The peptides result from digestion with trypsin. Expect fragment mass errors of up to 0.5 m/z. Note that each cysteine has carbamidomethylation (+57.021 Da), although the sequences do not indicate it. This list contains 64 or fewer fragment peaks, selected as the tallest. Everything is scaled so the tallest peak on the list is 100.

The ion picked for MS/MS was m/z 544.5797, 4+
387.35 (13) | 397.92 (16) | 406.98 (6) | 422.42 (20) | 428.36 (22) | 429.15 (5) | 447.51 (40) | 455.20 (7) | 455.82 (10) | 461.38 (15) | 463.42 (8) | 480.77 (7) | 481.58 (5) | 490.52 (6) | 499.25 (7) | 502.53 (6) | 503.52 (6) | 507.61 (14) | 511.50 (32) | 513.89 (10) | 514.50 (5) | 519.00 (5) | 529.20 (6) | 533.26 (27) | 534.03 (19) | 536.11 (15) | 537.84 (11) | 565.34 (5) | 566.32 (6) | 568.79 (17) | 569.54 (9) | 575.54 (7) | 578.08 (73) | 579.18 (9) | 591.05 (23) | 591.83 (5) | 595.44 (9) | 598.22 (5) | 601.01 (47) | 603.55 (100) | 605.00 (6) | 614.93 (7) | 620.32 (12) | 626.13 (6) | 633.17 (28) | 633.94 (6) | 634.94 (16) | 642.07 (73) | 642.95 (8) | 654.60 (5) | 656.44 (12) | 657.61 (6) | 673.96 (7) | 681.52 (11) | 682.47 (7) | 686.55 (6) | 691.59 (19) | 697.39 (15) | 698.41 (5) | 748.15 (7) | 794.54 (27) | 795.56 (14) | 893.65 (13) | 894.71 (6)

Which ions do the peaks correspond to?
y3 387.35, y6 656.44, y9 2+ 513.89, y11 2+ 578.08, y12 2+ 642.07, y13 2+ 691.59, y14 2+ 748.15, b7 681.52, b8 794.54, b8 2+ 397.92, b9 893.65, b9 2+ 447.51, b10 2+ 511.50, b12 2+ 575.54, b15 3+ 507.61, y6 13C 657.61, b8 13C 795.56, b9 13C 894.71

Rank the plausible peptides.
- KGPIATLLVQAGTLRPGDIVR (very strong)

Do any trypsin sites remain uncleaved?
1 missed: after K1.

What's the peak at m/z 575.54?
m/z 575.54, ion b12 2+, the first 12 residues (KGPIATLLVQAG), charge 2+.